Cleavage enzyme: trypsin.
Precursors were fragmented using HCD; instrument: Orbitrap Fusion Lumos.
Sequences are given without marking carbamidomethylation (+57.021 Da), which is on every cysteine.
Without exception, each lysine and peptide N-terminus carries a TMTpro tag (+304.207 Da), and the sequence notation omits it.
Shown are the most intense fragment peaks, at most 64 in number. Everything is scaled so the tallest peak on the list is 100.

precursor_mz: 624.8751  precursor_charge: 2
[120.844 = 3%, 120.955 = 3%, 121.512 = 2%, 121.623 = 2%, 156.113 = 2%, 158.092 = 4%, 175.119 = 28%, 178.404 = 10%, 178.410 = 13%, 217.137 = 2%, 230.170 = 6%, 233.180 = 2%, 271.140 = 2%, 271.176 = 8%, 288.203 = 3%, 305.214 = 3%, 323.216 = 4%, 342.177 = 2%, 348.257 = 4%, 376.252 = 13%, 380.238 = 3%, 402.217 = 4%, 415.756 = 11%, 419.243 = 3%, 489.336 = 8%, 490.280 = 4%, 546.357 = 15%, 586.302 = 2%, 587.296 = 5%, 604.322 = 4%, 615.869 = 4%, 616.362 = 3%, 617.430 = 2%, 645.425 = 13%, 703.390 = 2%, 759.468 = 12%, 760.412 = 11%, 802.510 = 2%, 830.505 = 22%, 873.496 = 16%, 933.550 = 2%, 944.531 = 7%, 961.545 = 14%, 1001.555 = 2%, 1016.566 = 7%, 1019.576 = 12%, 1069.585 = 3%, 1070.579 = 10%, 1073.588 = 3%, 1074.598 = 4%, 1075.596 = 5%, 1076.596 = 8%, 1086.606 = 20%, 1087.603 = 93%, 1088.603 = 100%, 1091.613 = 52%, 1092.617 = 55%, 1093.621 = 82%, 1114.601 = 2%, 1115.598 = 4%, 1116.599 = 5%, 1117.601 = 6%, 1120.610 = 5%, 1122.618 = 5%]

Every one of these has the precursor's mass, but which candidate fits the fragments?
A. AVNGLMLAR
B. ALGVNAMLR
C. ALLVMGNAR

Chosen: B (ALGVNAMLR). b and y ions matched: 5 for A, 15 for B and 5 for C.

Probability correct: 0.99
Ions assigned: 175.119 y1; 288.203 y2; 419.243 y3; 490.280 y4; 604.322 y5; 703.390 y6; 760.412 y7; 873.496 y8; 376.252 b1; 489.336 b2; 546.357 b3; 645.425 b4; 759.468 b5; 830.505 b6; 961.545 b7; 158.092 y1-NH3; 271.176 y2-NH3; 402.217 y3-NH3; 587.296 y5-NH3; 348.257 a1; 617.430 a4; 802.510 a6; 933.550 a7; 615.869 p-H2O 2+; 616.362 p-NH3 2+; 271.140 int GVN; 342.177 int GVNA; 305.214 intact tag